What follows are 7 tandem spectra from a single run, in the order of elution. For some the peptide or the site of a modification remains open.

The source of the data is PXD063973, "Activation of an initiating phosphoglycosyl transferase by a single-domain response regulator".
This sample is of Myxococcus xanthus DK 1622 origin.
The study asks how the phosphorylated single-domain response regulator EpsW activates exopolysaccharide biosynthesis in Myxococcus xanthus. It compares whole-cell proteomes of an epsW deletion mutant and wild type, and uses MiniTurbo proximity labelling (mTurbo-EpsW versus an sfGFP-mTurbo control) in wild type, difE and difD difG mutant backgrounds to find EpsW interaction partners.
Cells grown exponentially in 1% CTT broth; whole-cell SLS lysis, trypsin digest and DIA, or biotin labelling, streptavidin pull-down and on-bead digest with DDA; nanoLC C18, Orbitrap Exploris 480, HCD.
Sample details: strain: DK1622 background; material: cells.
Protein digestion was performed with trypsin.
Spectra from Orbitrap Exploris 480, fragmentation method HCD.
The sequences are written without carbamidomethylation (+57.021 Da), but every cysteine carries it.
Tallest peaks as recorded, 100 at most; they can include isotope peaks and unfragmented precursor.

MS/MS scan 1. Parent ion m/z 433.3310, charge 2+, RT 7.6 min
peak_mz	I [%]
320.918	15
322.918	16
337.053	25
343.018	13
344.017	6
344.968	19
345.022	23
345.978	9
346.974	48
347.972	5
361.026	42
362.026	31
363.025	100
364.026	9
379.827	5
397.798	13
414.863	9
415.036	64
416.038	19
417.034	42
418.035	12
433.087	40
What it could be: unassigned
Precursor neutral mass: 864.647 Da

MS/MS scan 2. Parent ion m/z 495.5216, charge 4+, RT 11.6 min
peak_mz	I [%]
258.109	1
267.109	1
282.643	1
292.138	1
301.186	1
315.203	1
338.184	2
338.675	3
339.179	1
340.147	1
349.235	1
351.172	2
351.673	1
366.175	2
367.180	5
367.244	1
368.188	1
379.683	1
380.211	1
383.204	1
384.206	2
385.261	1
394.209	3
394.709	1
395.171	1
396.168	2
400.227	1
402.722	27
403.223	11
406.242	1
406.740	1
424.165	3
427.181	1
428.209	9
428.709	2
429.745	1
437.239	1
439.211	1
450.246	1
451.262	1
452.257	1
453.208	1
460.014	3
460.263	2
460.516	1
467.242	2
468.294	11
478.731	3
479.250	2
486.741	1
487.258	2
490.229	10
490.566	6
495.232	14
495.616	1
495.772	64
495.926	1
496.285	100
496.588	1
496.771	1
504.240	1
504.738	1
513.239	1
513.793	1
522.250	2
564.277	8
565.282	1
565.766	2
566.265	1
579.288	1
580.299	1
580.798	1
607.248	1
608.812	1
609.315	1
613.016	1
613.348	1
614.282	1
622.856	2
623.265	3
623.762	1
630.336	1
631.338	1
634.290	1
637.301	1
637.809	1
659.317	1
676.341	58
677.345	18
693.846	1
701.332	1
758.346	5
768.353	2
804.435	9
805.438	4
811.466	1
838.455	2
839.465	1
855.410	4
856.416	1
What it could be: unassigned
Precursor neutral mass: 1978.057 Da

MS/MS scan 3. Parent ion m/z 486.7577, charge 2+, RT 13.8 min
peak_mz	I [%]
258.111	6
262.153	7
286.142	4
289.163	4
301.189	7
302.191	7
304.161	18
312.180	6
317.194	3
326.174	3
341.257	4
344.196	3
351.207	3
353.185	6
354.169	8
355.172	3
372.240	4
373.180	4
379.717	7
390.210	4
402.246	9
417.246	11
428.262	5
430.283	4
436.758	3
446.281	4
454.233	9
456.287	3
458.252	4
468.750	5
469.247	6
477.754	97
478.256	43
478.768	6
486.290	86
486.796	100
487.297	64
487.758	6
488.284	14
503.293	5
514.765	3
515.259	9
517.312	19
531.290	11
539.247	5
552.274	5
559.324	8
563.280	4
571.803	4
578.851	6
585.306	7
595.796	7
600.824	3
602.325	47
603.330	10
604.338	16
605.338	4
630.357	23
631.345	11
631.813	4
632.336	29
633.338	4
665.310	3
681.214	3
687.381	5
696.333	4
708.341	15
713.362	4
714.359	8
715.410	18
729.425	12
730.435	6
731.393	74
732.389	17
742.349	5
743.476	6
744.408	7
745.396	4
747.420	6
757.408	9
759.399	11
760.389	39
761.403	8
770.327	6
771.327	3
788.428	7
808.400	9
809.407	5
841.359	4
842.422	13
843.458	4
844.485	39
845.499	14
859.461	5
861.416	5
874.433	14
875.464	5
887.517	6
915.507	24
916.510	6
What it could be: {"QEIAEINR": "70%", "something else": "30%"}
Precursor neutral mass: 971.501 Da
Peaks accounted for: 477.754 is precursor-H2O++, 602.325 is y(5), 478.256 is precursor-H2O++ isotope, 715.410 is y(6), 531.290 is y(4), 603.330 is y(5) isotope, 402.246 is y(3), 354.169 is b(3)-NH3, 585.306 is y(5)-NH3, 258.111 is b(2), 353.185 is b(3)-H2O, 289.163 is y(2), 355.172 is b(3)-NH3 isotope

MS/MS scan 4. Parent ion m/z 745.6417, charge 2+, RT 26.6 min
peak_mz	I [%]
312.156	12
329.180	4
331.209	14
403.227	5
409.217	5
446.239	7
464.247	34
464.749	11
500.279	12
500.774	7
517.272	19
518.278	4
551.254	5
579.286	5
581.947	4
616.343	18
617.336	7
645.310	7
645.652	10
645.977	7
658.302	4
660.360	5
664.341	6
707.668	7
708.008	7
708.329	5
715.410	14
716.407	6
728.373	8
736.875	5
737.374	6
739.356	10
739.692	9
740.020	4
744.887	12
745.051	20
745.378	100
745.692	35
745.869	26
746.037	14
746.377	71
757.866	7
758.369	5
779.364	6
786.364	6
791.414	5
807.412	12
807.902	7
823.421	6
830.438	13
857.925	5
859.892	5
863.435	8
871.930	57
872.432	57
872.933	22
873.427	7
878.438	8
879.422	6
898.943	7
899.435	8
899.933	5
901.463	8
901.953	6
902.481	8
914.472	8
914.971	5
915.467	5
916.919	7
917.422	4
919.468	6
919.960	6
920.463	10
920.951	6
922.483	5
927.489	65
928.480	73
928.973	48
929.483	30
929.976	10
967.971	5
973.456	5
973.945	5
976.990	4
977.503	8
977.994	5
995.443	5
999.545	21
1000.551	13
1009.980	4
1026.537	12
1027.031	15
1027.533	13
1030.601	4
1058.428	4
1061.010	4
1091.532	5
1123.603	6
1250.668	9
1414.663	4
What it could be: none found
Precursor neutral mass: 1489.269 Da

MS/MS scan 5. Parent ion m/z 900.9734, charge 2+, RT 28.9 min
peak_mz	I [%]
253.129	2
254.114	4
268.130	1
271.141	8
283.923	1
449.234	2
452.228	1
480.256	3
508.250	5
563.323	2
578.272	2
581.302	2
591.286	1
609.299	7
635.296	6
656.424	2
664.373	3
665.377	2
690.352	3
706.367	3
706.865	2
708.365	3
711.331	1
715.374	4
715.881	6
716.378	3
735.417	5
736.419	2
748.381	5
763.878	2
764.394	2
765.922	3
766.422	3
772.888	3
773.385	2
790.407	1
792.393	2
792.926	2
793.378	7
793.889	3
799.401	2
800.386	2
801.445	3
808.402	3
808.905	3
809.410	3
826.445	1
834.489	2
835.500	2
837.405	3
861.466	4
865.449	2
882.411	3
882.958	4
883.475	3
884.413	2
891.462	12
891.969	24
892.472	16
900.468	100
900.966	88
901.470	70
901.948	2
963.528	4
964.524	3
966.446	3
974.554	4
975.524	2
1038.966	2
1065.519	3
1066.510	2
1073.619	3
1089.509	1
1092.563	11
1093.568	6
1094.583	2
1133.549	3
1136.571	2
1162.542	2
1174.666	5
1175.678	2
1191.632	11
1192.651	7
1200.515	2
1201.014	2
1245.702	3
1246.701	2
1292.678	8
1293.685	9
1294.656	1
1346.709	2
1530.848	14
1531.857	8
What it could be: not identified
Precursor neutral mass: 1799.932 Da

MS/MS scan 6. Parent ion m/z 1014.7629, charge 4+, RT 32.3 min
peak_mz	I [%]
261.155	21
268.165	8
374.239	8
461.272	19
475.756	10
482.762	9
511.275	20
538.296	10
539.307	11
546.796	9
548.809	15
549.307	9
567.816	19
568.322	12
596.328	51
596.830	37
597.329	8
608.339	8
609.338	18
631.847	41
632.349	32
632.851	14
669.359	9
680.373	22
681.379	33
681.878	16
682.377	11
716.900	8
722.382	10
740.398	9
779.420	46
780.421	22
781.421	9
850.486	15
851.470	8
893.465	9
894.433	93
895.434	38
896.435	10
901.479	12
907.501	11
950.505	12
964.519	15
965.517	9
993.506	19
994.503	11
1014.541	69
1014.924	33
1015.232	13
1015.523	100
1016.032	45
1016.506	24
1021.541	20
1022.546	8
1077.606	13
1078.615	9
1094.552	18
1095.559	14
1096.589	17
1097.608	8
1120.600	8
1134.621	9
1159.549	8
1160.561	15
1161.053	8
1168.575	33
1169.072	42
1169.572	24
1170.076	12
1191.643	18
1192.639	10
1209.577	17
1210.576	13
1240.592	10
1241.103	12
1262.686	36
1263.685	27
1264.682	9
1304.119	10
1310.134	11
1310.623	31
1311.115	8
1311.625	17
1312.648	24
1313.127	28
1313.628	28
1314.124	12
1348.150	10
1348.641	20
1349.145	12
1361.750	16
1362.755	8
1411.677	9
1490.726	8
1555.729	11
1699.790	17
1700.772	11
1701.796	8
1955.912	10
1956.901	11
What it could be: no reliable match
Precursor neutral mass: 4055.022 Da

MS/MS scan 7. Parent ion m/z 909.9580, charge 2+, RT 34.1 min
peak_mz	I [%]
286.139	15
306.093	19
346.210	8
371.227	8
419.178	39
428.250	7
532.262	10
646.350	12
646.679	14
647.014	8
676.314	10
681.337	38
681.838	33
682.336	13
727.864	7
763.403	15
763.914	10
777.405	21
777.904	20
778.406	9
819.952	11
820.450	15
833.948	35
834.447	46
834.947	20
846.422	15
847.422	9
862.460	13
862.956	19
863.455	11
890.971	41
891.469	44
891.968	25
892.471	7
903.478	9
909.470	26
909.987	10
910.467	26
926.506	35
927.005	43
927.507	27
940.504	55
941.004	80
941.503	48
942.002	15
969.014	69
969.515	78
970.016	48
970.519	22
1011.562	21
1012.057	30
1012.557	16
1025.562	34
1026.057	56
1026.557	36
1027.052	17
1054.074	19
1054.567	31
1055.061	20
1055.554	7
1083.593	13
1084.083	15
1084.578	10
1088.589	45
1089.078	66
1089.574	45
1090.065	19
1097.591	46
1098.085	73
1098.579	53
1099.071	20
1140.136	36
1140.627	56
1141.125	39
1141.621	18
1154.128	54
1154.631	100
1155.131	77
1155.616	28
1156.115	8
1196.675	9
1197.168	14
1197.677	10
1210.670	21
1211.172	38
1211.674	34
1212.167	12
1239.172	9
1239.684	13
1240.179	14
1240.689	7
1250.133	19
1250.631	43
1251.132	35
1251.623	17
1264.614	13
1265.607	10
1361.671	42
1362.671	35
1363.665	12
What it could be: no confident match
Precursor neutral mass: 1817.901 Da
Several fragments fit a peptide of similar m/z: ILSASRPGGARDEGSVLGGVGLGSLLGDD [z=3] - 306.093 is y(3), 419.178 is y(4), 532.262 is y(5), 676.314 is y(7), 846.422 is y(9)